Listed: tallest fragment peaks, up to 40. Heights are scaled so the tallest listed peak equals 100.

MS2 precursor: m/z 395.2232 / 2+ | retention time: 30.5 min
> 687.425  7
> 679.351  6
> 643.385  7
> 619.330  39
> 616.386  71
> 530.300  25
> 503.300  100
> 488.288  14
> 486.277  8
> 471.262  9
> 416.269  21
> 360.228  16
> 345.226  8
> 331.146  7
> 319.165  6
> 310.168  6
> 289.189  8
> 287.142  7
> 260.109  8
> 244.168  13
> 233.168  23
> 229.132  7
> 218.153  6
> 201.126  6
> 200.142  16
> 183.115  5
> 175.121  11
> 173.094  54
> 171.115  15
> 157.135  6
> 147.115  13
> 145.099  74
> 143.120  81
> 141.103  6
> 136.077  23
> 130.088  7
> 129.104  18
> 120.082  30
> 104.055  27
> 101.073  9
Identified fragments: 147.115 y1 +K, 218.153 y2 +A, 289.189 y3 +A, 360.228 y4 +A, 488.288 y5 +Q, 619.330 y6 +M, 310.168 y6^2+, 171.115 b2 +GL, 129.104 y1-H2O, 130.088 y1-NH3, 200.142 y2-H2O, 201.126 y2-NH3, 471.262 y5-NH3, 143.120 a2, 331.146 internal MQA, 101.073 Q immonium, 104.055 M immonium
Suggested sequence: GLMQAAAK
Estimated confidence: high
Close rivals: -
Molecular formula: C33H60N10O10S
Monoisotopic mass: 788.4215 Da
Mass error: +13.1 ppm
Matched intensity: 36%
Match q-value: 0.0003
Measured neutral mass: 788.432 Da
Residues the ladder does not order: G1-L2
Likely co-fragmented peptide: TAISAVAR/2 at m/z 394.74, with 173.094 b2, 175.121 y1, 345.226 y3, 416.269 y4, 503.300 y5, 616.386 y6, 687.425 y7

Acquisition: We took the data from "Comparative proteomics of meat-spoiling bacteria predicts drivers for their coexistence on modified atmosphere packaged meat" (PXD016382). The sample: material: bacterial cells; medium: meat simulation medium; time: exponential growth phase. The protease used was trypsin. These are HCD spectra acquired on Q Exactive HF-X.